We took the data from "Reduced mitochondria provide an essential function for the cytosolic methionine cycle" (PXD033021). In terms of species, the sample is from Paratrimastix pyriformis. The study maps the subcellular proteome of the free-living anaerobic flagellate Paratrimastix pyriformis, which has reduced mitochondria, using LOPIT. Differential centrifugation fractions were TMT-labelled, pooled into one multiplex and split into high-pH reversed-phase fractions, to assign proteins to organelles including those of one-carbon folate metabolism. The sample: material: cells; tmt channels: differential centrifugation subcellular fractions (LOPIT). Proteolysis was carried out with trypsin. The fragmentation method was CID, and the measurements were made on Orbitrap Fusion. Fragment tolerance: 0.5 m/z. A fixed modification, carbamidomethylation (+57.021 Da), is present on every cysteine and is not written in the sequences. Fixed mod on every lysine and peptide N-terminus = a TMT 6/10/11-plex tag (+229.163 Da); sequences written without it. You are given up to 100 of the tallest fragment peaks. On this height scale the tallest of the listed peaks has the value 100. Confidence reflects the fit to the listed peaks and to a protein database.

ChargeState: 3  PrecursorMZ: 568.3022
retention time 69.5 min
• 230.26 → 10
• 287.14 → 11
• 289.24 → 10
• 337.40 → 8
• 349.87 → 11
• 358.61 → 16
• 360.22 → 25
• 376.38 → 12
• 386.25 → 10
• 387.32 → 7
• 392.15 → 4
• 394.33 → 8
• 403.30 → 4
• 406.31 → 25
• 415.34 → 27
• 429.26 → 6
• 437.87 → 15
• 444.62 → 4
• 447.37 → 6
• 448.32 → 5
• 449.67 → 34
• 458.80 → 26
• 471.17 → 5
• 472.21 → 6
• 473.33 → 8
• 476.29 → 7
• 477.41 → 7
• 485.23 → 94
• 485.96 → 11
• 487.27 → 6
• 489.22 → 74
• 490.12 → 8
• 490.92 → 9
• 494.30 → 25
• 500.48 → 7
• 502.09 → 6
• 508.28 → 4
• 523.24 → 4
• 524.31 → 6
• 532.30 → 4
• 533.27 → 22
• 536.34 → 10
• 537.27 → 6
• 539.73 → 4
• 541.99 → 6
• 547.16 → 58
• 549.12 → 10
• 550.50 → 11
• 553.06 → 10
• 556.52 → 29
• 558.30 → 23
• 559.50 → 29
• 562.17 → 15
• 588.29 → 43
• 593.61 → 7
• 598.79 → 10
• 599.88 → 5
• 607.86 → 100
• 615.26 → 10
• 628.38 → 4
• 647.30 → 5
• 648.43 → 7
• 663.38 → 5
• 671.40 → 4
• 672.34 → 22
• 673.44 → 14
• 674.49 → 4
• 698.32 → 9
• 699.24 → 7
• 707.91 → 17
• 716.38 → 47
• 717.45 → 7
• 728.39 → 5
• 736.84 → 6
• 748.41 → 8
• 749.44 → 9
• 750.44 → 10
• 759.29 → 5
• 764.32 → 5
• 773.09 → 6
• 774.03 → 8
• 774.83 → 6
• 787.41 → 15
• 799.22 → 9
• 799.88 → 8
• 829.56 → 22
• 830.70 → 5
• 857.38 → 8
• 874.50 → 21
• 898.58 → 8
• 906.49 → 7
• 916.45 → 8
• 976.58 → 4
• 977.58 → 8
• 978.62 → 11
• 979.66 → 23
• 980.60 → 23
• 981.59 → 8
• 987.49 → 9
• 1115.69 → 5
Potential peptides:
1. AQADTLSAQVEANR: 0.99
Mods: only the fixed ones | Formula: C67[13C]4H120N21[15N]O26 | Mass error: -0.1 ppm | Matched intensity: 50% | Cleavages seen: 8 of 13 | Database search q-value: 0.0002 | Protein match: Intraflagellar Transport Protein 72/74 (PAPYR_8455, A0ABQ8UAK9) | Residues: 200-213 | Protein's organism: Paratrimastix pyriformis | Stretches of unproven order: A1-Q2, A3-D4, T5-L6, A8-Q9, N13-R14
What each peak is: 289.24 -> y2, 360.22 -> y3, 394.33 -> y7(2+), 429.26 -> b2, 437.87 -> y8(2+), 449.67 -> b7-H2O(2+), 458.80 -> b7(2+), 485.23 -> b8-H2O(2+) or y9-H2O(2+), 489.22 -> y4, 490.12 -> y4 isotope, 494.30 -> y9(2+) or b8(2+), 558.30 -> b9(2+), 588.29 -> y5, 598.79 -> b10-H2O(2+), 607.86 -> b10(2+), 615.26 -> b4, 672.34 -> b11(2+), 698.32 -> b5-H2O or y6-H2O, 707.91 -> b12(2+), 716.38 -> y6 or b5, 787.41 -> y7, 829.56 -> b6, 830.70 -> b6 isotope, 857.38 -> y8-NH3, 874.50 -> y8, 916.45 -> b7, 987.49 -> y9 or b8, 1115.69 -> b9